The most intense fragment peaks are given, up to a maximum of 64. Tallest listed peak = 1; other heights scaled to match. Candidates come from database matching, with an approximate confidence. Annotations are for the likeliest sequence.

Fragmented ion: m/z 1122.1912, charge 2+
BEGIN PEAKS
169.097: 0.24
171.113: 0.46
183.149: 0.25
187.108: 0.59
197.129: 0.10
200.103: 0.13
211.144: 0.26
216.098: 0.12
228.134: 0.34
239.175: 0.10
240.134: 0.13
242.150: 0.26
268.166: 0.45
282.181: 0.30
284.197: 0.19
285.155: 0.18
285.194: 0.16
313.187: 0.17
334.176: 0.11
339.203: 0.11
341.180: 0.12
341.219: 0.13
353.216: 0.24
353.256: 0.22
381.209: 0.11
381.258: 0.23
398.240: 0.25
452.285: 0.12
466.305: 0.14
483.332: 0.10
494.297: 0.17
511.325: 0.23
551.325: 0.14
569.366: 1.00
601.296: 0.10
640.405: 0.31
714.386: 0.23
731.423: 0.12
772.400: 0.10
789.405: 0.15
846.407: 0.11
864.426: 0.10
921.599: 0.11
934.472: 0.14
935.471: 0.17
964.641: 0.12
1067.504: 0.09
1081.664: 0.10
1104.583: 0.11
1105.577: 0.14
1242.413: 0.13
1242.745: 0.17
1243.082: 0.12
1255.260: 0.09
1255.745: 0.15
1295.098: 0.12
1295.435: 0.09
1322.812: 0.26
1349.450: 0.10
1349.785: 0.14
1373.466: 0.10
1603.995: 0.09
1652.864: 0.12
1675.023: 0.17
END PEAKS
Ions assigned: 171.113: b2, 228.134: int(GLG), 240.134: b3-H2O, 242.150: int(IGA), 268.166: int(PLG), 282.181: int(PAI), 284.197: y3-H2O, 339.203: int(IGAP), 341.180: b4-H2O, 341.219: y4-H2O, 551.325: b6-H2O, 569.366: y6, 640.405: y7, 1081.664: b11, 1322.812: b14, 1603.995: b17, 1675.023: b18
Sequence: AVSTPIIKTGIIGAPAIAPLGLGL, probability 60%

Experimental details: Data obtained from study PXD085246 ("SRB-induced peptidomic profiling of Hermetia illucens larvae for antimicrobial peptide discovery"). The sample is from Hermetia illucens. Recorded for this sample: material: whole larvae; time: fifth-instar larvae, 24 h after challenge; treatment: untreated control; extract: 8 M urea lysate, ultrafiltration filtrate (peptides). Sample preparation did not include digestion with a protease. How were the spectra acquired? On Q Exactive HF-X, using HCD.